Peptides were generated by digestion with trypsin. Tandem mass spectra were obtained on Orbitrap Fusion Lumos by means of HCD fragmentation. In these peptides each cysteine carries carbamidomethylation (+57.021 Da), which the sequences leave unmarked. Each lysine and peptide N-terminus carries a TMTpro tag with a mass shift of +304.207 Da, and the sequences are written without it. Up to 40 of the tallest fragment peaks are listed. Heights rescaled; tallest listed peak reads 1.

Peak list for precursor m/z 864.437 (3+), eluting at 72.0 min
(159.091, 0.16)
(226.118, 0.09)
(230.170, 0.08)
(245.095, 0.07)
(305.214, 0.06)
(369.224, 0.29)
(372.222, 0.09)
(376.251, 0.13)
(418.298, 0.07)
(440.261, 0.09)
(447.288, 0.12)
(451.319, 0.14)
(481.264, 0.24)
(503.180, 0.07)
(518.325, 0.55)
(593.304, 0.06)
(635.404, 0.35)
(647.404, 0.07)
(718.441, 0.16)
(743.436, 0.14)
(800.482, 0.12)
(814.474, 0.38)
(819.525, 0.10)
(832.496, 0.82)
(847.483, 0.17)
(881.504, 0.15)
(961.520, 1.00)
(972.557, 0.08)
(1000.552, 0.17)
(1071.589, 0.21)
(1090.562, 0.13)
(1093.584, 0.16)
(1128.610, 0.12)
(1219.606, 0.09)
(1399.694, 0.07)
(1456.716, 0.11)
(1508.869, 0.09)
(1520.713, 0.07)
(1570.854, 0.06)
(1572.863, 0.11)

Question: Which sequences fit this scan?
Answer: AAAPQAWAGPM(ox)EEPPQAQAPPR (very strong)

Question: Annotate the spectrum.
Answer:
| m/z | ion |
|---|---|
| 369.224 | y3 +PPR |
| 440.261 | y4 +A |
| 961.520 | y9 |
| 481.264 | y9^2 |
| 1090.562 | y10 +E |
| 1219.606 | y11 +E |
| 1520.713 | y14 +GPM(ox) |
| 376.251 | b1 +A |
| 447.288 | b2 +A |
| 518.325 | b3 +A |
| 743.436 | b5 +PQ |
| 814.474 | b6 +A |
| 1000.552 | b7 +W |
| 1071.589 | b8 +A |
| 1128.610 | b9 +G |
| 1399.694 | y13-CH4SO |
| 1456.716 | y14-CH4SO |
| 972.557 | a7 |
| 226.118 | int. PQ |
| 245.095 | int. PM(ox) |
| 503.180 | int. PM(ox)EE |
| 593.304 | int. PPQAQA |
| 159.091 | imm(W) |
| 305.214 | tag ion |